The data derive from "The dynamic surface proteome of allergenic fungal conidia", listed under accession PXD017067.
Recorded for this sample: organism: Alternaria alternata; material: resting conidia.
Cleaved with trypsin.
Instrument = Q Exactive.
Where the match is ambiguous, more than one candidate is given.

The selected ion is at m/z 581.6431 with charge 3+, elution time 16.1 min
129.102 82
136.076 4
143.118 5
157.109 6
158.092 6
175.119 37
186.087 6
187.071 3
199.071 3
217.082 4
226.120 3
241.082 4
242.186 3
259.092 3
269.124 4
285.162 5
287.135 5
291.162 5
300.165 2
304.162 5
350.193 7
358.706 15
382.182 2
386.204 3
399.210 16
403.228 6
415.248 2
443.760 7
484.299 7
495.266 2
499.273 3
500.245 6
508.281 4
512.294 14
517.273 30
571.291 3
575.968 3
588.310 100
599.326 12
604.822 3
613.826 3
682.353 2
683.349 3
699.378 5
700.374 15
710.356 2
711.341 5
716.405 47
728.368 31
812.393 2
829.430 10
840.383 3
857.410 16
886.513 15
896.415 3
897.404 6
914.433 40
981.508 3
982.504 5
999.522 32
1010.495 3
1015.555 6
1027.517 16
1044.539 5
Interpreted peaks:
175.12	y1 +R
304.16	y2 +E
403.23	y3 +V
517.27	y4 +N
588.31	y5 +A
716.41	y6 +K
358.71	y6++
415.25	y7++ +L
886.51	y8 +G
443.76	y8++
1015.56	y9 +E
508.28	y9++
399.21	b3 +RQN
512.29	b4 +L
599.33	b5 +S
300.17	b5++
728.37	b6 +E
857.41	b7 +E
914.43	b8 +G
1027.52	b9 +L
613.83	b11++ +KA
157.11	y1-H2O
158.09	y1-NH3
287.14	y2-NH3
386.20	y3-NH3
500.25	y4-NH3
699.38	y6-NH3
350.19	y6-NH3++
499.27	y9-H2O++
382.18	b3-NH3
495.27	b4-NH3
291.16	b5-H2O++
710.36	b6-H2O
711.34	b6-NH3
840.38	b7-NH3
896.42	b8-H2O
897.40	b8-NH3
1010.50	b9-NH3
604.82	b11-H2O++
484.30	a4
700.37	a6
999.52	a9
575.97	precursor-NH3+++
186.09	AN internal
187.07	EG internal
199.07	SE-H2O internal
217.08	SE internal
241.08	EE-H2O internal
242.19	LK internal
259.09	EE internal
Proposed sequence: RQNLSEEGLKANVER 0.99
Elemental formula: C71H123N25O26
Matched intensity: 81%
Bonds covered: 12 of 14
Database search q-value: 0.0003
Precursor neutral mass: 1741.907 Da